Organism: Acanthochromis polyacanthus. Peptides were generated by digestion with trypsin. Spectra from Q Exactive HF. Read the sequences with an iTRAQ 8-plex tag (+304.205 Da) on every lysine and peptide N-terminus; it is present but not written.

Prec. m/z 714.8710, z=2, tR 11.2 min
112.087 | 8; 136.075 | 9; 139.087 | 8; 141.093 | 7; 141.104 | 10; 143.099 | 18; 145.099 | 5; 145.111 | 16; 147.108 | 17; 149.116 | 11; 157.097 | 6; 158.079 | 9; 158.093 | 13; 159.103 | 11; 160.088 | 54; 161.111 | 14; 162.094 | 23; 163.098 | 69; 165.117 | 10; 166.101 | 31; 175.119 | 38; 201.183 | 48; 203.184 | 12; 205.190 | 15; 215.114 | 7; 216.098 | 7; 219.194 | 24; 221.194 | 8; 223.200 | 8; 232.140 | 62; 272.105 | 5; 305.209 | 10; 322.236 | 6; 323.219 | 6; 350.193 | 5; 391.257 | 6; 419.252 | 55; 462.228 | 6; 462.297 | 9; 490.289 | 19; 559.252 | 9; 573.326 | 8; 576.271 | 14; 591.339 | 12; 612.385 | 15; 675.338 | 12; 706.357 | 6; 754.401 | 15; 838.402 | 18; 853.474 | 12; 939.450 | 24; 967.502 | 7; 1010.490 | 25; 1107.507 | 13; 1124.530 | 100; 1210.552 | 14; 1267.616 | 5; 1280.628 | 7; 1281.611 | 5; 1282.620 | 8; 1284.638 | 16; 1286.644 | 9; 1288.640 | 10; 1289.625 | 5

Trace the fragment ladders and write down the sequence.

The precursor ion at m/z 714.8710 carries charge 2+, so its neutral mass is 1427.727 Da.

y series from the C-terminal end, starting value H2O + H+ (19.018):
y1 175.119: +156.101 = R
y2 232.140: +57.021 = G
y4 462.228: +230.088 = a gap that fits E + T (order open)
y5 576.271: +114.043 = N
y6 675.338: +99.067 = V
y7 838.402: +163.064 = Y
y8 939.450: +101.048 = T
y9 1010.490: +71.040 = A
Remainder from the last y ion to MH+: 418.24 = N with the terminal +304.21

Beginning at a proton (1.007), read the b ions from the N-terminus:
b1 419.252: +418.245 = N with the terminal +304.21
b2 490.289: +71.037 = A
b3 591.339: +101.050 = T
b4 754.401: +163.062 = Y
b5 853.474: +99.073 = V
b6 967.502: +114.028 = N

Result: NATYVN<230.088>GR, incomplete where a mass is shown.

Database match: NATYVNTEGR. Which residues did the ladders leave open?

The gap of 230.088 is TE, calculated 230.090.
Its calculated mass is 1427.731 Da, and the precursor gives 1427.727.

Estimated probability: 0.99
Peak labels: imm R-17 at 112.09 | imm Y at 136.08 | y1-17 at 158.09 | y1 at 175.12 | y2-17 at 215.11 | y2 at 232.14 | cleaved tag at 305.21 | a1 at 391.26 | b1 at 419.25 | y4 at 462.23 | a2 at 462.30 | b2 at 490.29 | y5-17 at 559.25 | b3-18 at 573.33 | y5 at 576.27 | b3 at 591.34 | y6 at 675.34 | prec-17(2+) at 706.36 | b4 at 754.40 | y7 at 838.40 | b5 at 853.47 | y8 at 939.45 | b6 at 967.50 | y9 at 1010.49